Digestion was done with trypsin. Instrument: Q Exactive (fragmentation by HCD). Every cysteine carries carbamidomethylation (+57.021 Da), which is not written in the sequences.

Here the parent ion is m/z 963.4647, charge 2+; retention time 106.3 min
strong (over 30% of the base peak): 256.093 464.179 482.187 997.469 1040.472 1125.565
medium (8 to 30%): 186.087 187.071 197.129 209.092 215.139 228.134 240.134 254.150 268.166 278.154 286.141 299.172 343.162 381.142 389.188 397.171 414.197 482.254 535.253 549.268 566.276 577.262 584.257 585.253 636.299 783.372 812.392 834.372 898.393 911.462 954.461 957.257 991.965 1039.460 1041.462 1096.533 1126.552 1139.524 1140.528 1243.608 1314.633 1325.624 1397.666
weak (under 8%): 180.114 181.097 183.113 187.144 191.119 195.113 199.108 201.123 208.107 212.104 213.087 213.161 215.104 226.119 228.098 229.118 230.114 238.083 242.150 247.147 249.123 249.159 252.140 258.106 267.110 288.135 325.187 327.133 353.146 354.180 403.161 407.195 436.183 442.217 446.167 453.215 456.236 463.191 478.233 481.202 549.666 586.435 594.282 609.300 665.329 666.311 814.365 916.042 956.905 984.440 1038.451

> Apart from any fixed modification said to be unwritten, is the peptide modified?
Nope.

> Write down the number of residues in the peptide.
Peptide length = 18 residues.

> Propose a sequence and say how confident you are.
QPDGTIAFVVDFTGAEMK (fairly confident, 90%)

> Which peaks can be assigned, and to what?
y(2) (278.15), y(3) (407.20), y(4) (478.23), y(5) (535.25), y(6) (636.30), y(7) (783.37), y(8) (898.39), y(9) (997.47), y(10) (1096.53), y(11) (1243.61), y(12) (1314.63), b(2) (226.12), y(3)-H2O (389.19), b(2)-H2O (208.11), b(2)-NH3 (209.09), b(4)-NH3 (381.14), b(5)-H2O (481.20), b(5)-NH3 (482.19), b(6)-H2O (594.28), b(7)-H2O (665.33), b(7)-NH3 (666.31), b(8)-H2O (812.39), b(9)-H2O (911.46), b(11)-H2O (1125.57), b(11)-NH3 (1126.55), p-H2O^2+ (954.46), TGA-H2O internal (212.10), TGA internal (230.11), GAE internal (258.11)

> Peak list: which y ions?
y2, y3, y4, y5, y6, y7, y8, y9, y10, y11 and y12.

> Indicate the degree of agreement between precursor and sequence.
The calculated m/z equals 963.4693; accordingly, the error equals -4.8 ppm.

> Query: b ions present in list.
b2.